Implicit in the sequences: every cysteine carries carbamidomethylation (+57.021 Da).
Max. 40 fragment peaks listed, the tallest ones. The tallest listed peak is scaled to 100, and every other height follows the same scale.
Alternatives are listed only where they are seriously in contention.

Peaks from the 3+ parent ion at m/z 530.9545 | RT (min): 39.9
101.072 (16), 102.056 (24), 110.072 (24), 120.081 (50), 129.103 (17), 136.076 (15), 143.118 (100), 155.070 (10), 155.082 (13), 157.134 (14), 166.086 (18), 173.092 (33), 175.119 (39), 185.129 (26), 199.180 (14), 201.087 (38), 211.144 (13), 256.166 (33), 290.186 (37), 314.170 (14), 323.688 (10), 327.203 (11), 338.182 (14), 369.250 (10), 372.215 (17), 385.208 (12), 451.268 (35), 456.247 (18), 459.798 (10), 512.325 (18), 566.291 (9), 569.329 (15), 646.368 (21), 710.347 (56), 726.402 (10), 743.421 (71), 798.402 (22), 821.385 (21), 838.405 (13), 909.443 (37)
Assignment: AELAALIAQGSDLYR (99%)
Calculated monoisotopic mass: 1589.8413 Da
Error: +0.2 ppm
Explained intensity: 46%
Backbone bonds with an ion: 12 of 14
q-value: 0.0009
Precursor neutral mass: 1589.842 Da
Marked peaks: y(1) (175.119) | y(2) (338.182) | y(3) (451.268) | y(4) (566.291) | y(6) (710.347) | y(7) (838.405) | y(8) (909.443) | b(2) (201.087) | b(3) (314.170) | b(4) (385.208) | b(5) (456.247) | b(6) (569.329) | y(7)-NH3 (821.385) | a(2) (173.092) | internal LAA (256.166) | internal LAAL (369.250) | immonium Q (101.072) | immonium E (102.056) | immonium Y (136.076)

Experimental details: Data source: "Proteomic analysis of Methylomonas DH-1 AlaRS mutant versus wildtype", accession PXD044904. In terms of species, the sample is from Methylomonas sp. Experimental condition: strain: DH-1; material: cells; medium: nitrate mineral salts medium with 20% methane. Digested with trypsin. The peptide ions were fragmented by HCD; the mass spectrometer was Q Exactive Plus.